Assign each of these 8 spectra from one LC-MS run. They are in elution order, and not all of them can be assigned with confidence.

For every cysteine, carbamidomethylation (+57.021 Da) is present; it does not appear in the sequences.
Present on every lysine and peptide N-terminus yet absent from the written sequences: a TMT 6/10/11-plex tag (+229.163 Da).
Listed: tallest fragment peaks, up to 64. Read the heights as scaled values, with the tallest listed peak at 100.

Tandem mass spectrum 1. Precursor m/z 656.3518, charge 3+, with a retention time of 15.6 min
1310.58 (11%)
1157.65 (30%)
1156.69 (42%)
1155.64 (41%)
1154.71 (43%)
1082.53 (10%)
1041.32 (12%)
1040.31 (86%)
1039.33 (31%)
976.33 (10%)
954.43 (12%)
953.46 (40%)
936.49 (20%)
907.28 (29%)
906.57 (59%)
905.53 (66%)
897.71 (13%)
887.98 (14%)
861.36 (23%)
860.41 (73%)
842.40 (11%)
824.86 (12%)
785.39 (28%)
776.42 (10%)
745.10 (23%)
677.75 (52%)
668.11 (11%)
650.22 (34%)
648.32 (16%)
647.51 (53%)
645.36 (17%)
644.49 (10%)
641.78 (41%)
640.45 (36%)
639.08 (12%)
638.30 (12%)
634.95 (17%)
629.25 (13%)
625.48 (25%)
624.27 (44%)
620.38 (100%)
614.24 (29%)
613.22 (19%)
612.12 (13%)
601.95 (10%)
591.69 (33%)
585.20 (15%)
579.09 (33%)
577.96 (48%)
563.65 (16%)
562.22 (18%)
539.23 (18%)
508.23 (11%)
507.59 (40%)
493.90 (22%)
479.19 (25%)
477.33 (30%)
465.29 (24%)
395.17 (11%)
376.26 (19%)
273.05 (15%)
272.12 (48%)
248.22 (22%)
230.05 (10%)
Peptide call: no reliable match

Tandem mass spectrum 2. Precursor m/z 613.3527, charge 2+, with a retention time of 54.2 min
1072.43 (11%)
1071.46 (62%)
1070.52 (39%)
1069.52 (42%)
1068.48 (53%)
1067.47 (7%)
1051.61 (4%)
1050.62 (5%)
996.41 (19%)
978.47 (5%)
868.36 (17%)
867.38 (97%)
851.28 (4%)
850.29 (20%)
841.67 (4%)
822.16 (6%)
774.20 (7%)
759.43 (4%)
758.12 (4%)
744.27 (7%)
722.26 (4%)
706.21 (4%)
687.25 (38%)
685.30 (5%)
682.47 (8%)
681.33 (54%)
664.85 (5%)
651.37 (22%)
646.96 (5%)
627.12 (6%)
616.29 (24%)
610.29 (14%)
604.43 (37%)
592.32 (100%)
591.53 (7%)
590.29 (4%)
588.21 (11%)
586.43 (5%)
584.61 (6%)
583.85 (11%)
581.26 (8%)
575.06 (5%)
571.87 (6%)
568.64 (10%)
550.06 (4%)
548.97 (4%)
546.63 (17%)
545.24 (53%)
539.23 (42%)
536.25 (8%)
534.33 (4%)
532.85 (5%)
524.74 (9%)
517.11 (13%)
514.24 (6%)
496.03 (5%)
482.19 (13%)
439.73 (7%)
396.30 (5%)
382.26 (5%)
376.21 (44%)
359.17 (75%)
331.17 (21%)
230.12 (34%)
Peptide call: EVSAAHRAR
Assignment confidence: long shot, 35%
Interpreted peaks: 331.17 is a1; 359.17 is b1; 539.23 is y4; 545.24 is b3; 604.43 is precursor-H2O^2+; 610.29 is y5; 616.29 is b4; 681.33 is y6; 682.47 is y6 isotope; 687.25 is b5; 867.38 is y8; 868.36 is y8 isotope

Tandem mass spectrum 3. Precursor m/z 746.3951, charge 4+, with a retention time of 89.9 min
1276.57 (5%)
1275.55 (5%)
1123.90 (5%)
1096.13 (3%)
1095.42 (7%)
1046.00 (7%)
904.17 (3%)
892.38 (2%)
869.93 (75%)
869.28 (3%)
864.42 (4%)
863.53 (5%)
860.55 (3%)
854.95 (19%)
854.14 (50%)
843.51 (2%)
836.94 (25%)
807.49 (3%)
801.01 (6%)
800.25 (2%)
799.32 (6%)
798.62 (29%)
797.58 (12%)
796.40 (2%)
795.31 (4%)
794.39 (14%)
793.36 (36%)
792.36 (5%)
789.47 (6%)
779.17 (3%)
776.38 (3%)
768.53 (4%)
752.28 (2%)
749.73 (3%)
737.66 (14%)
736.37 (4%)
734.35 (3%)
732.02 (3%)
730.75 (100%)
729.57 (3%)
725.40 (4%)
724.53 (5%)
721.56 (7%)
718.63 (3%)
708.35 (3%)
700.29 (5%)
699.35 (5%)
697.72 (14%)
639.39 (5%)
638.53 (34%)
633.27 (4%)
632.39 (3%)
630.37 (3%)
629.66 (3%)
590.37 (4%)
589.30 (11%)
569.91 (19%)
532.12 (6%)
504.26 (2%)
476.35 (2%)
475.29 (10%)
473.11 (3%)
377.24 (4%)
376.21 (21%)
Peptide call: not identified

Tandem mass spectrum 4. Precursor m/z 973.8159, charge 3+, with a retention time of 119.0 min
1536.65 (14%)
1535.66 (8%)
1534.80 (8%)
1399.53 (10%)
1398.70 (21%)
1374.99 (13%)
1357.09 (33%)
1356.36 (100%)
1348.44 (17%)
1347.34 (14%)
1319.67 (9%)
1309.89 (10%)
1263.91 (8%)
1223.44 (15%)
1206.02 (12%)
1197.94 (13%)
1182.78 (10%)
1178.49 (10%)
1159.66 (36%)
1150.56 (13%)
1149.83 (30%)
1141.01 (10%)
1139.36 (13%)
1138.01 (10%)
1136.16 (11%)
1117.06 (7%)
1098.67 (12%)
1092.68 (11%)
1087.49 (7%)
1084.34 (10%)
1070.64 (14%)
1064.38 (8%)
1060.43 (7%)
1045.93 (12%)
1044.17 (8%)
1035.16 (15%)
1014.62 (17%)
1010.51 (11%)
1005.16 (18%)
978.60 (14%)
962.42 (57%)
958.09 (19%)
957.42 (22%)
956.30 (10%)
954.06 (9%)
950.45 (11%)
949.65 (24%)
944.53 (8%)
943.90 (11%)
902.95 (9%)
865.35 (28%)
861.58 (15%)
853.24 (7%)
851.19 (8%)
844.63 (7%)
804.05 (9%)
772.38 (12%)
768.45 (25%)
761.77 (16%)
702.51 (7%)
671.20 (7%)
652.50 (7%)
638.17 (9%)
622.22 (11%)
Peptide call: not identified

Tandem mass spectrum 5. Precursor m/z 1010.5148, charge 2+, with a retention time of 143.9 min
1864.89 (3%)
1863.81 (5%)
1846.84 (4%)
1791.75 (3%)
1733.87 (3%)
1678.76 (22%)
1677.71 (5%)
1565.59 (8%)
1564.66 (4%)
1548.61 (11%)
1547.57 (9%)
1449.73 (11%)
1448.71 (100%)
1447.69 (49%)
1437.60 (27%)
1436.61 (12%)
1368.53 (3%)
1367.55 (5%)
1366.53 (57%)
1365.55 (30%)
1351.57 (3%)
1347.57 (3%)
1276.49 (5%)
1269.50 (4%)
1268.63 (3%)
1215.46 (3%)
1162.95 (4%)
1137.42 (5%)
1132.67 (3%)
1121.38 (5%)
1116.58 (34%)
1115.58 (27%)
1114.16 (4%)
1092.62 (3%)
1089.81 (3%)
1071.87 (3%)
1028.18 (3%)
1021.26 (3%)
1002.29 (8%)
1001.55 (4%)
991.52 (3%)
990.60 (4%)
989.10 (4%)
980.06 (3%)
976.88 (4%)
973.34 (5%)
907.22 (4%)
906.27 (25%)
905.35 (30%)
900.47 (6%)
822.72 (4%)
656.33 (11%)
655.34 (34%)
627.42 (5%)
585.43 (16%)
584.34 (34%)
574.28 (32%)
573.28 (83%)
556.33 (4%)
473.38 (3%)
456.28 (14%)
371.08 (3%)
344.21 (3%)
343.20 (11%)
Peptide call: LLQAPFTDCGDGPMLR
Assignment confidence: near certain, 99%
Bonds covered: 8 of 15; Residues whose order the peaks leave open: T7-D8, C9-D11, G12-R16
Interpreted peaks: 343.20 is b1; 456.28 is b2; 573.28 is y5; 574.28 is y5 isotope; 584.34 is b3; 585.43 is b3 isotope; 627.42 is a4; 655.34 is b4; 656.33 is b4 isotope; 905.35 is y8; 1001.55 is precursor-H2O^2+; 1115.58 is b8; 1121.38 is y10; 1268.63 is y11; 1347.57 is y12-H2O; 1365.55 is y12; 1436.61 is y13; 1447.69 is b11; 1547.57 is y14-NH3; 1548.61 is y14-NH3 isotope; 1564.66 is y14; 1677.71 is y15

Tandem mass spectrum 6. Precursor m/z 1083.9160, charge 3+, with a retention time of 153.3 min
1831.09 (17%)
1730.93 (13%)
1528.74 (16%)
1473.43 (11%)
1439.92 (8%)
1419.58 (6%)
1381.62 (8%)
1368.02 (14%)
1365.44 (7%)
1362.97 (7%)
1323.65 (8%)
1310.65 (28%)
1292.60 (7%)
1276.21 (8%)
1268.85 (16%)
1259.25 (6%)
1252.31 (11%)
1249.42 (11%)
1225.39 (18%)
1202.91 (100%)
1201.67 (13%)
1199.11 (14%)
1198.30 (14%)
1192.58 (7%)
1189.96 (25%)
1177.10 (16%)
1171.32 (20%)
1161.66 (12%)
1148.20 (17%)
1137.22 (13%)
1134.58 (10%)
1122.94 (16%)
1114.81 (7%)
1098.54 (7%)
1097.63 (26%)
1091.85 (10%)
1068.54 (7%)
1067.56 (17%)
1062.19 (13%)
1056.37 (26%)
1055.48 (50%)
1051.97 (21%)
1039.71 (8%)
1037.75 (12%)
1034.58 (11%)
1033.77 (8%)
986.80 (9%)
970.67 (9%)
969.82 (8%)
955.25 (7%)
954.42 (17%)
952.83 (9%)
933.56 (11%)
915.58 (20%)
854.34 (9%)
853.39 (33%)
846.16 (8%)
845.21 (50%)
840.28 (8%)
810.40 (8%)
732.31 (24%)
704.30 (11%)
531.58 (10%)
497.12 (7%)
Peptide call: no reliable match

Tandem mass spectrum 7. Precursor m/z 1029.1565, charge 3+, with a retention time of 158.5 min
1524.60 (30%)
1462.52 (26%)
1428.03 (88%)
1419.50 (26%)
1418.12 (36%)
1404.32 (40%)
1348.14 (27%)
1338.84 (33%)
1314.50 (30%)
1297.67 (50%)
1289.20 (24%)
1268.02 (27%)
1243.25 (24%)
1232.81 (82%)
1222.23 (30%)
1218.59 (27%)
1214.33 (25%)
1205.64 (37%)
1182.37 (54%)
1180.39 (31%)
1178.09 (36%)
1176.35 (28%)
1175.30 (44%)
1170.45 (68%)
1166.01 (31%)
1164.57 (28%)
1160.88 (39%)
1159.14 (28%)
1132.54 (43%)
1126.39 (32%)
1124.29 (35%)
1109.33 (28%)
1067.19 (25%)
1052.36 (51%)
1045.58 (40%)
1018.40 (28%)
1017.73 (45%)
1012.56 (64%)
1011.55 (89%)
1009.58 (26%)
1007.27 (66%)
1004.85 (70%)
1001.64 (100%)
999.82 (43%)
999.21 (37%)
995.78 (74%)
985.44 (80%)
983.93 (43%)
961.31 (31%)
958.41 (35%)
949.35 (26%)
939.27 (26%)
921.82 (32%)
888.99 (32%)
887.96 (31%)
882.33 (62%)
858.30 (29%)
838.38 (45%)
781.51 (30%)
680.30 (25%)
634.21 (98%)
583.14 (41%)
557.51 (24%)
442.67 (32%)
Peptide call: DSTFSAWTGLNDVNSEHTFLWTDGR
Assignment confidence: very likely, 85%
Bonds covered: 9 of 24; Residues whose order the peaks leave open: D1-F4, S5-A6, W7-G9, L10-D12, N14-E16, H17-F19, W21-D23, G24-R25
Interpreted peaks: 634.21 is y5; 680.30 is b4; 781.51 is y13^2+; 838.38 is b6; 1132.54 is y9; 1164.57 is b9-H2O; 1170.45 is b19^2+; 1182.37 is b9; 1268.02 is y22-H2O^2+; 1428.03 is b23^2+; 1462.52 is y12; 1524.60 is b12

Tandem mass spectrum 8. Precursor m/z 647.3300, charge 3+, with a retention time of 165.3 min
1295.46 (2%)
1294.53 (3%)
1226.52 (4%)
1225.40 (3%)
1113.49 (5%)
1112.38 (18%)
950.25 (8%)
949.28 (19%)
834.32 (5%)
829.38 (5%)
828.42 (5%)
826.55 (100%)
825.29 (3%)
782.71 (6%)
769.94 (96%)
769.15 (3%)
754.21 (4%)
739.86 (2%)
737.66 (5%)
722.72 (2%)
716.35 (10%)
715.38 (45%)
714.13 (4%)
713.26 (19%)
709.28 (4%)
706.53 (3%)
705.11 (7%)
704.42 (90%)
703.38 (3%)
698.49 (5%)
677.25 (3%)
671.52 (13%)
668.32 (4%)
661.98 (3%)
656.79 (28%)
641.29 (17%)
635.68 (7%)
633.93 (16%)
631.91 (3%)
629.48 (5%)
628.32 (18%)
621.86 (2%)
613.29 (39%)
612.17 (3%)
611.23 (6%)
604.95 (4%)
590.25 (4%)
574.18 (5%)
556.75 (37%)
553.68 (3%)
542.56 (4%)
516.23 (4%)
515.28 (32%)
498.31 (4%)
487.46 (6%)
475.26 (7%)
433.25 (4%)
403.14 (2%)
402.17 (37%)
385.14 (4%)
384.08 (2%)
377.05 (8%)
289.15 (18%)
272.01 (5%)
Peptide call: none found

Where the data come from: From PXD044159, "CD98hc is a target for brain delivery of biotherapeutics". Sample from Homo sapiens. Cleaved with trypsin. Recorded with CID fragmentation (instrument: Orbitrap Fusion). Fragment masses are of low resolution, good to about 0.5 m/z.